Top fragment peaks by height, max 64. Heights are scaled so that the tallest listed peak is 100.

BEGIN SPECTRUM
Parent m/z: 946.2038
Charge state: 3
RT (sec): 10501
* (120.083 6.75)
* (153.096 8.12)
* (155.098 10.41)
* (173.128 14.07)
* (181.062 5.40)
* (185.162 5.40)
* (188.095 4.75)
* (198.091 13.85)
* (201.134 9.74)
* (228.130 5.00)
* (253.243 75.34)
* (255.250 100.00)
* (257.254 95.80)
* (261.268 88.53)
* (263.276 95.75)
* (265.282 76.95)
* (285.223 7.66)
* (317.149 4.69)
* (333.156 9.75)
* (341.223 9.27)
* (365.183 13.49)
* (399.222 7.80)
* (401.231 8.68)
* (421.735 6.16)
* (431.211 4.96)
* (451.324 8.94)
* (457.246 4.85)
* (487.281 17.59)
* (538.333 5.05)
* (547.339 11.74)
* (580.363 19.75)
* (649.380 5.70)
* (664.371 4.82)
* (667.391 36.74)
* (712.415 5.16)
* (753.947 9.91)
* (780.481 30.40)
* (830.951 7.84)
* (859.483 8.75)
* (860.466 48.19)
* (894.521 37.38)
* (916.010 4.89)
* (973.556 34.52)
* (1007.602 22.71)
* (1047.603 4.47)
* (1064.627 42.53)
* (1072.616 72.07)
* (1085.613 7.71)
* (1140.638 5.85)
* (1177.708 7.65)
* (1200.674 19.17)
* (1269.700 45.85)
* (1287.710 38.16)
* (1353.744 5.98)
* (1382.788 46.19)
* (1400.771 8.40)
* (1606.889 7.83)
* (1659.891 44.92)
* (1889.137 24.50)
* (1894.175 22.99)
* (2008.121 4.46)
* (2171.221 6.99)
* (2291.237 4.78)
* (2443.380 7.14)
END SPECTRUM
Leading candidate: [+304.2071]-IEPSEIVQSLQMLGLNLSEK[+304.2071] - confident
Modifications: a TMTpro tag on the N-terminus and a TMTpro tag on K20 | Chemical formula: C113[13C]14H216N26[15N]4O39S | Calculated mass: 2835.5913 Da | Precursor error: -0.6 ppm | Backbone bonds with an ion: 14 of 19 | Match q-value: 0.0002 | Precursor neutral mass: 2835.590 Da
Annotation: y1 451.32, b2 547.34, y2 580.36, y3-18 649.38, y3 667.39, y4 780.48, b5 860.47, y5 894.52, b6 973.56, y6 1007.60, y7-17 1047.60, y7 1064.63, b7 1072.62, y8 1177.71, b8 1200.67, b9-18 1269.70, b9 1287.71, b10-18 1382.79, b12 1659.89

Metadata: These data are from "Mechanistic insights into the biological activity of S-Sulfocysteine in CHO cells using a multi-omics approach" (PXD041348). The analysed material came from Cricetulus griseus. The sample: run type: fraction series; strain: CHO-K1 GS; material: cells; extract: tryptic peptides, high pH reversed-phase fraction; fraction: fraction 4. Enzyme: trypsin. Mass spectrometer used: timsTOF Pro.